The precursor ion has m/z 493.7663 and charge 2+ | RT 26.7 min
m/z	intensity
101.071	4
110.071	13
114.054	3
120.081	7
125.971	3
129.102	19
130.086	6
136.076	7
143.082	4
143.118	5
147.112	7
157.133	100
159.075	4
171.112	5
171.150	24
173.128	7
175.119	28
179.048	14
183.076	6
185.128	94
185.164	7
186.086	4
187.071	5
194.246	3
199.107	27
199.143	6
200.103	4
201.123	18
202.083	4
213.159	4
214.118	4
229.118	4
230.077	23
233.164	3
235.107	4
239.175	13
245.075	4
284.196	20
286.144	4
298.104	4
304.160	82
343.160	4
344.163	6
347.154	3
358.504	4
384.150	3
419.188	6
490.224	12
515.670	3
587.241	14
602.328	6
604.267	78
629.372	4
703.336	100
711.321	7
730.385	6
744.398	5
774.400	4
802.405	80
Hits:
1. ALVVNADER 0.99
Molecular formula: C41H71N13O15; Calculated mass: 985.5193 Da; Precursor mass error: -1.2 ppm; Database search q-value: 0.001; Measured neutral mass: 985.518 Da; Residues whose order the peaks leave open: A1-L2
Peaks accounted for: 703.34 = y6, 157.13 = a2, 185.13 = b2, 304.16 = y2, 802.41 = y7, 604.27 = y5, 175.12 = y1, 171.15 = internal VV-CO, 284.20 = b3, 587.24 = y5-NH3, 490.22 = y4, 185.16 = internal LV-CO, 419.19 = y3, 199.14 = internal VV, 187.07 = internal AD, 214.12 = internal VN, 245.08 = internal DE, 186.09 = internal NA, 213.16 = internal LV, 159.08 = internal AD-CO

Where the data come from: Digestion: trypsin. Instrument: Q Exactive.